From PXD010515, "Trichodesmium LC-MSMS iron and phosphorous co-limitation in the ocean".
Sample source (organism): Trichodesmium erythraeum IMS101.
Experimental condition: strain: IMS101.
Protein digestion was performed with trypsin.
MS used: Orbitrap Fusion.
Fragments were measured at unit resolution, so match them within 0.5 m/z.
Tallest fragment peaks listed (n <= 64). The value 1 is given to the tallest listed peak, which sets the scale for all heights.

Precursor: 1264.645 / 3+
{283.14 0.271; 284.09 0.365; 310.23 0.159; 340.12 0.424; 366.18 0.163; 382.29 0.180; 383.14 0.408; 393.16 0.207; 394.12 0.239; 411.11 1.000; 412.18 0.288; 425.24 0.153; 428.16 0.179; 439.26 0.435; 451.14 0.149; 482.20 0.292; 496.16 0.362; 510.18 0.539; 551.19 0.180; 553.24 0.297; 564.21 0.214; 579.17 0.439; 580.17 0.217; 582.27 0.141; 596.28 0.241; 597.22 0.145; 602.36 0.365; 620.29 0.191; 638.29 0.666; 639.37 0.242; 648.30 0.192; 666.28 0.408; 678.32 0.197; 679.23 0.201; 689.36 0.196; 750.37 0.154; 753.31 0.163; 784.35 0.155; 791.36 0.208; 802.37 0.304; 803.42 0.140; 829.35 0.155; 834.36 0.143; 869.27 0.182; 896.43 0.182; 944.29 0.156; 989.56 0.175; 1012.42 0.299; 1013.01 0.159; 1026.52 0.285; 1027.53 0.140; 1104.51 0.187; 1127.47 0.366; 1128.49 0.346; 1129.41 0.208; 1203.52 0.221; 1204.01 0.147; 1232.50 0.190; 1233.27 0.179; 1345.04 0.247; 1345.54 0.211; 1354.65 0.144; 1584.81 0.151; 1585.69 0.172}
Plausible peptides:
* QGNGAVSVIDYPEGPDGLPVLEVMNITSHLSGGILDK | strong, 90%
Mods: none
Molecular formula: C166H267N43O56S
Theoretical neutral mass: 3790.9088 Da
Protein match: Phosphoglycerate mutase (Tery_2181, Q113B2)
Position in protein: 410-446
Measured neutral mass: 3790.913 Da
Order not shown by the fragments: Q1-A5, V6-I9, D10-Y11, P12-L18, P19-E22, V23-M24, N25-I26, S28-H29, G32-K37
Interpreted peaks: 602.36 y_6; 689.36 y_7; 802.37 y_8; 1026.52 y_10; 1127.47 y_11; 564.21 y_11++; 1354.65 y_13; 1584.81 y_15; 1012.42 y_19++; 1345.04 y_26++; 989.56 y_28+++; 428.16 b_5; 784.35 y_8-H2O; 283.14 b_3-NH3; 340.12 b_4-NH3; 411.11 b_5-NH3; 510.18 b_6-NH3; 596.28 b_7-H2O; 1104.51 b_11 or b_22++; 412.18 b_5-NH3 M+1; 803.42 y_8 M+1; 1027.53 y_10 M+1; 1585.69 y_15 M+1